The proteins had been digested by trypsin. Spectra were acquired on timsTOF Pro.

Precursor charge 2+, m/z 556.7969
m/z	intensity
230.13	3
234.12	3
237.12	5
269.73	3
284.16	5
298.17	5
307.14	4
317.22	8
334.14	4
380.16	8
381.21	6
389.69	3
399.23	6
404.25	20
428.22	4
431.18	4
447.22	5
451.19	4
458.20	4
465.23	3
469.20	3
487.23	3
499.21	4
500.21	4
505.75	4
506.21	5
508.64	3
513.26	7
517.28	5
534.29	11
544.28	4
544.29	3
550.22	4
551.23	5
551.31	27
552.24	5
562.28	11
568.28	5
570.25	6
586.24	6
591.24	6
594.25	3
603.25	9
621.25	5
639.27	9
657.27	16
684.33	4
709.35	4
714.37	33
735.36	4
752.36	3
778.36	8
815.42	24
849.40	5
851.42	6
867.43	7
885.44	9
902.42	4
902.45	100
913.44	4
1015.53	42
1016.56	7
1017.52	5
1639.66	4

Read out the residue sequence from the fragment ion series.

With a charge of 2+, the precursor at m/z 556.7969 amounts to 1111.579 Da as a neutral molecule.

In the y series, reading runs from the C-terminus and begins at water plus a proton (19.018):
y(n) 317.22: +298.20 = a gap that this step does not resolve
y(n) 404.25: +87.03 = S
y(n) 551.31: +147.06 = F
y(n) 714.37: +163.06 = Y
y(n) 815.42: +101.05 = T
y(n) 902.45: +87.03 = S
y(n) 1015.53: +113.08 = L/I
Intact peptide (MH+) less the final y ion: 97.06 = P

b ladder as read from the N-terminus, with a proton (1.007) as the base:
b(n) 298.17: +297.16 = a gap that this step does not resolve
b(n) 399.23: +101.06 = T
b(n) 562.28: +163.05 = Y
b(n) 709.35: +147.07 = F
b(n) 867.43: +158.08 = possibly A + S, or G + T
Beyond the last b ion, up to the whole peptide (MH+, less water): 227.15 = possibly A + R, or K + V, or L/I + N, or Q + V

Across the two ladders, b 867.43 to the complement of y 317.22: 71.06 = A

Putting the steps together: PLSTYFSA<227.15>. This is not a full sequence. L is written for L/I.

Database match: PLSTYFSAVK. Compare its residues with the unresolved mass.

227.15: VK, 227.163 by calculation
Total: 1111.591 Da calculated, 1111.579 Da from the precursor.

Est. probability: 90%
Next best: PISTYFSAVK (confidence 10%)
Annotated peaks under the best match:
317.22  y_3
404.25  y_4
551.31  y_5
714.37  y_6
815.42  y_7
902.45  y_8
1015.53  y_9
298.17  b_3
399.23  b_4
562.28  b_5
709.35  b_6
867.43  b_8
534.29  y_5-NH3
885.44  y_8-NH3
381.21  b_4-H2O
544.28  b_5-H2O
778.36  b_7-H2O
849.40  b_8-H2O
465.23  int(LSTY)
469.20  int(YFSA)
499.21  int(STYF)